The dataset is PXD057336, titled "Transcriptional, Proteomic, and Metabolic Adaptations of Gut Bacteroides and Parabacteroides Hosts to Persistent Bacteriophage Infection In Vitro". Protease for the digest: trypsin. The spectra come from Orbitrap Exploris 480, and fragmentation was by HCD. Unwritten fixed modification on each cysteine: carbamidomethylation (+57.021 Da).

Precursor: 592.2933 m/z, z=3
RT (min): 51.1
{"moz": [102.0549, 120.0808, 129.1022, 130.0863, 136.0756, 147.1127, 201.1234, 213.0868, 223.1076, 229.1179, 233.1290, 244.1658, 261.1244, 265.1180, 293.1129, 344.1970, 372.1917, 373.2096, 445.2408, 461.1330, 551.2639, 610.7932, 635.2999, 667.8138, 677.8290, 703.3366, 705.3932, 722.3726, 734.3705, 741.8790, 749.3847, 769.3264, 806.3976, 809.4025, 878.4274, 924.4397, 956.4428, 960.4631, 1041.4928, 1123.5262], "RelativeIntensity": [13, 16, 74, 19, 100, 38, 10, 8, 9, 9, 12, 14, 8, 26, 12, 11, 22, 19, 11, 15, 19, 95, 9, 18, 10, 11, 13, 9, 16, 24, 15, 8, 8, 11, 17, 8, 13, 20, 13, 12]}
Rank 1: YEKVDVYEDKDMLK, 0.99
Molecular formula: C79H123N17O27S
Monoisotopic mass: 1773.8495 Da
Precursor error: +4.8 ppm
Bond coverage: 8 of 13
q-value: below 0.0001
Protein's organism: Bacteroides intestinalis
Neutral mass: 1773.858 Da
Order taken from the database: V4-D5, D9-L13
Assigned peaks: {"147.1127": "y1", "749.3847": "y6", "878.4274": "y7", "1041.4928": "y8", "677.8290": "y11^2+", "741.8790": "y12^2+", "806.3976": "y13^2+", "293.1129": "b2", "635.2999": "b5", "734.3705": "b6", "129.1022": "y1-18", "130.0863": "y1-17", "1123.5262": "y9-17", "265.1180": "a2", "102.0549": "Imm-E", "136.0756": "Imm-Y"}